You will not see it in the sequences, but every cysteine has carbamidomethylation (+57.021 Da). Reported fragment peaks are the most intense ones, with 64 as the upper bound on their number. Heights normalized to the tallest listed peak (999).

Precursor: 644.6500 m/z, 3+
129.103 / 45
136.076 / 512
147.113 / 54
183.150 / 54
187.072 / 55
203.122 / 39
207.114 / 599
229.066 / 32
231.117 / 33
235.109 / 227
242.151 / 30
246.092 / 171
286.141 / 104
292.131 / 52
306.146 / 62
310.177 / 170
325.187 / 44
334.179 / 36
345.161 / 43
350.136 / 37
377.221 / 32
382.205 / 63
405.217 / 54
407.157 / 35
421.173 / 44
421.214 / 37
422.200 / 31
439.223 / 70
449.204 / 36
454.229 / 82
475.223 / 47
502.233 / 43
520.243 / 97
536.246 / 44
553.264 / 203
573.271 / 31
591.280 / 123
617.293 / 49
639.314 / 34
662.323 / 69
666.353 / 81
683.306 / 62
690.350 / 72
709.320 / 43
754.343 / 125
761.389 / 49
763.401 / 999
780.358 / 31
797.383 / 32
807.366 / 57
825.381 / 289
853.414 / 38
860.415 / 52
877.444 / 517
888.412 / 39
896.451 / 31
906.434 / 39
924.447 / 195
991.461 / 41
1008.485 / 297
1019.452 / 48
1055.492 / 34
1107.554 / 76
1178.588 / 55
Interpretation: AYGEVYAAVMNPINEYK 0.99
PTMs: none; Mass error: +7.6 ppm; Intensity explained: 88%; Cleavages seen: 15 of 16; Species: Homo sapiens; Order not shown by the fragments: A1-Y2
Peak annotations: {"y6": 763.401, "a2": 207.114, "y7": 877.444, "imm(Y)": 136.076, "y8": 1008.485, "b8": 825.381, "b2": 235.109, "y4": 553.264, "b9": 924.447, "internal MN": 246.092, "y2": 310.177, "b7": 754.343, "internal GEV": 286.141, "b5": 520.243, "internal PINE": 454.229, "y5": 666.353, "y9": 1107.554, "y3": 439.223, "y6++": 382.205, "b6": 683.306, "internal YAA": 306.146, "b8-H2O": 807.366, "y10": 1178.588, "internal GE": 187.072, "internal VYAA": 405.217, "y1": 147.113, "y7-NH3": 860.415, "b3": 292.131, "internal PINEY": 617.293, "y1-H2O": 129.103, "b4": 421.173, "internal NPI": 325.187, "internal VMN": 345.161, "b5-H2O": 502.233, "y8-NH3": 991.461, "b9-H2O": 906.434, "internal VM-CO": 203.122, "internal YGE": 350.136, "y3-H2O": 421.214, "internal VYA": 334.179, "internal YGEV": 449.204, "internal NEY": 407.157, "b10": 1055.492, "internal VM": 231.117, "a8": 797.383, "a9": 896.451, "internal AAV": 242.151}

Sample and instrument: The analysed material came from Homo sapiens. The proteins underwent trypsin digestion. Fragmentation technique: HCD.